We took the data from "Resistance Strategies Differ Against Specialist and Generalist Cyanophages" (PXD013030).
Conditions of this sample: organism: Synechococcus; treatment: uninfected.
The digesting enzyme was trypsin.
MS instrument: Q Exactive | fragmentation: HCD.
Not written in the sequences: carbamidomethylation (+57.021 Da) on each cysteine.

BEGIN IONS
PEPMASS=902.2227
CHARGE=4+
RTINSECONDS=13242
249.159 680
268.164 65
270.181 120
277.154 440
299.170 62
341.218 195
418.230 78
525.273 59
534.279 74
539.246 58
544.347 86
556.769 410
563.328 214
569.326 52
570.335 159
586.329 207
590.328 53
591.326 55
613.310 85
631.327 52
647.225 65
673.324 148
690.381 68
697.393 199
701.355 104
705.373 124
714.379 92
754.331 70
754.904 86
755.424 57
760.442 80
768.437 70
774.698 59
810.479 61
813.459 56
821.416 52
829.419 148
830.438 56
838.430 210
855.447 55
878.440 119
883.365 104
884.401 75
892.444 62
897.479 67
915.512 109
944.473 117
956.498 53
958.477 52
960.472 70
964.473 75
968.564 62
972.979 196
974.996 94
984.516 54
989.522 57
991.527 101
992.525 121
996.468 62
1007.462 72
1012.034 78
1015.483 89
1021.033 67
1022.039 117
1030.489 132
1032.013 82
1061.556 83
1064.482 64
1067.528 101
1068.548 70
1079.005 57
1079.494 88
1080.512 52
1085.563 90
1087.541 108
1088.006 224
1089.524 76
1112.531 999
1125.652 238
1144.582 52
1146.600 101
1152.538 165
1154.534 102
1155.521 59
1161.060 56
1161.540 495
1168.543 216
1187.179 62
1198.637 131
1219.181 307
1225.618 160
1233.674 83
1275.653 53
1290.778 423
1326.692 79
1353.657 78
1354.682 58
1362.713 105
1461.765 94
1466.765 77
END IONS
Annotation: int(LPG) = 268.164 | int(LGV) = 270.181 | int(QLV) = 341.218 | b11-H2O++ = 534.279 | y11++ = 556.769 | y6 = 586.329 | y12++ = 613.310 | b7 = 697.393 | y7 = 701.355 | b14-H2O++ = 705.373 | b14++ = 714.379 | b15-H2O++ = 754.904 | b8 = 768.437 | y8 = 829.419 | y33++++ = 838.430 | b9 = 897.479 | y9 = 958.477 | b19++ = 964.473 | b10 = 984.516 | y19++ = 1012.034 | y10 = 1015.483 | b20++ = 1021.033 | y20-NH3++ = 1032.013 | b21-H2O++ = 1061.556 | b11-H2O = 1067.528 | b11-NH3 = 1068.548 | b11 = 1085.563 | y11 = 1112.531 | b12 = 1198.637 | y12 = 1225.618 | b13 = 1326.692 | y13 = 1353.657 | y14 = 1466.765
Potential peptides:
1. RVN[+0.9840]GLGVAESTLQTVGTDQLVLQLPGEQDPTAAAR (0.90)
PTMs: deamidation on N3; Theoretical neutral mass: 3604.8697 Da; Precursor error: -2.2 ppm; Bond coverage: 21 of 34; Neutral mass: 3604.862 Da; Residues whose order the peaks leave open: R1-V2, N3-V7, V15-G16, T17-Q19, P30-R35